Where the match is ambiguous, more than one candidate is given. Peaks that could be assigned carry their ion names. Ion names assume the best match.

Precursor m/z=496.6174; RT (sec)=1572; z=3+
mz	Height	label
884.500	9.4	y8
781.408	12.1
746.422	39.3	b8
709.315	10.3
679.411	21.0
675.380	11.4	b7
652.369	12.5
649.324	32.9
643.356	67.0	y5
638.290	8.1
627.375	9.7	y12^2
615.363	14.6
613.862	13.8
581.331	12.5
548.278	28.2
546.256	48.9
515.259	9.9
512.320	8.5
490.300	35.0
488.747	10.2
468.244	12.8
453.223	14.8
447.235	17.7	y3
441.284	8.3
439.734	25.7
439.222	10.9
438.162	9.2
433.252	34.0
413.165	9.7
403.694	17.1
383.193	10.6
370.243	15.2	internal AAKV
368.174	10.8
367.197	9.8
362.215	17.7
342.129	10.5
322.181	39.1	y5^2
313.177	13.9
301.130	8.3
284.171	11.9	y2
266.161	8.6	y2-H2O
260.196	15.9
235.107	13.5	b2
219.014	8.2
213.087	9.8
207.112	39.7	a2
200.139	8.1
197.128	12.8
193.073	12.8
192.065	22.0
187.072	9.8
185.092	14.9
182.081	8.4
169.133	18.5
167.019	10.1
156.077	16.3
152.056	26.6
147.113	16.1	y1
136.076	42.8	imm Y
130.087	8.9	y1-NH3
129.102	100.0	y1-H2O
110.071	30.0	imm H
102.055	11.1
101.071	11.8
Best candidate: AYAAKVAAVPVYHK - confident
PTMs: none | Monoisotopic mass: 1486.8296 Da | Matched intensity: 40% | Protein: Cuticle protein 7-like (LOC103519424, A0A1S3DIR9) | Position in protein: 181-194 | Observed mass: 1486.830 Da

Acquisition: Species sampled: Diaphorina citri. Digestion enzyme: none used. Acquisition instrument: Orbitrap Fusion Lumos.